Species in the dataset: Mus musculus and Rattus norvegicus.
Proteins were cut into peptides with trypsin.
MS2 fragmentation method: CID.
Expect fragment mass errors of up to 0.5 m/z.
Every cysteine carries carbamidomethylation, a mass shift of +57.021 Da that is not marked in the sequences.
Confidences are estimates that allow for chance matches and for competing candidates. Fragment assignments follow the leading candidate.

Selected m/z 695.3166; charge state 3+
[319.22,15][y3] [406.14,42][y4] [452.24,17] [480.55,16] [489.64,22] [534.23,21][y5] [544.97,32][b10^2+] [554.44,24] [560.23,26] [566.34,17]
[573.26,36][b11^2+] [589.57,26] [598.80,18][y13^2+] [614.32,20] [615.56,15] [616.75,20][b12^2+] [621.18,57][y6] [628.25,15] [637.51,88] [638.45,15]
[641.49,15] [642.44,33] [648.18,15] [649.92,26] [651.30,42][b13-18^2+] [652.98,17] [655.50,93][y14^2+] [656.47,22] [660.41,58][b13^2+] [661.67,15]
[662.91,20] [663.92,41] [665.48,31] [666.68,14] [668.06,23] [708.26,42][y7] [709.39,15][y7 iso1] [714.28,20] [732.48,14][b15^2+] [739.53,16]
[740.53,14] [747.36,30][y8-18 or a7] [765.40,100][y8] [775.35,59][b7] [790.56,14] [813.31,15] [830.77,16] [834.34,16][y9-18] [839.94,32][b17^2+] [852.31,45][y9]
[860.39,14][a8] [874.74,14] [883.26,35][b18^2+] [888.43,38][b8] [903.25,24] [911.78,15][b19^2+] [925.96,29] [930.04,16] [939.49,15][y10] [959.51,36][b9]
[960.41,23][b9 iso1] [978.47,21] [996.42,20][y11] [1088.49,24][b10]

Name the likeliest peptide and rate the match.
SKGDCQVLAEGSSGSSQSGSR
How sure: 0.99
Could also be: none close

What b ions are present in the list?
b7, b8, b9, b10, b11, b12, b13, b15, b17, b18 and b19.

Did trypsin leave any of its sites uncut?
missed=1; after K2.

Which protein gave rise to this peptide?
E3 ubiquitin-protein ligase TRIM37 (Trim37, Q6PCX9, Mus musculus), residues 785 to 805.